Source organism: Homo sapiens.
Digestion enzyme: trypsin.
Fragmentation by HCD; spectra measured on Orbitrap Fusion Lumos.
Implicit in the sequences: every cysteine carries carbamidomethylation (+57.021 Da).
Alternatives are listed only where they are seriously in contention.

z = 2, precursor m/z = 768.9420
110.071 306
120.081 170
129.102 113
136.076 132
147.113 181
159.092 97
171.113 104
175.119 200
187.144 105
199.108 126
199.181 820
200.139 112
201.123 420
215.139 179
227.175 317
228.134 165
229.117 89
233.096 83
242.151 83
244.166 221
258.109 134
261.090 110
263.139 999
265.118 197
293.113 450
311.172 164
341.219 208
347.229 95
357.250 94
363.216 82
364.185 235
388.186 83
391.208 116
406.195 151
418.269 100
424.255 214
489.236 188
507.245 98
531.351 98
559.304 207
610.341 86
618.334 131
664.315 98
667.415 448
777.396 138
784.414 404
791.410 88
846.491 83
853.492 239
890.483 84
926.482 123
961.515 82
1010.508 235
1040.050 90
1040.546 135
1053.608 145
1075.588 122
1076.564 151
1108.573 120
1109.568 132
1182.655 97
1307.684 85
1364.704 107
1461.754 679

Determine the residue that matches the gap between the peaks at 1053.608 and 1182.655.
The gap comes to 129.047. The residue that fits is glutamate (E), residue mass 129.043.

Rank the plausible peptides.
#1 LLQESIWPGGVLPK (confidence 99%)

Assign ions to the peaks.
y(1) +K	147.113
y(2) +P	244.166
y(3) +L	357.250
y(7)	667.415
y(8) +W	853.492
y(10) +SI	1053.608
y(11) +E	1182.655
b(2) +LL	227.175
y(1)-H2O	129.102
a(2)	199.181
int PGGV	311.172
int PGGVL	424.255
immonium W	159.092

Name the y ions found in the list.
y1, y2, y3, y7, y8, y10 and y11.

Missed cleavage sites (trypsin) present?
It has none.

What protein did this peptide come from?
Sorting nexin-19 (SNX19, Q92543), residues 879 to 892.

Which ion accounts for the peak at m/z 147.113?
At m/z 147.113 the ion is y(1), which denotes the last residue (K), charge 1+.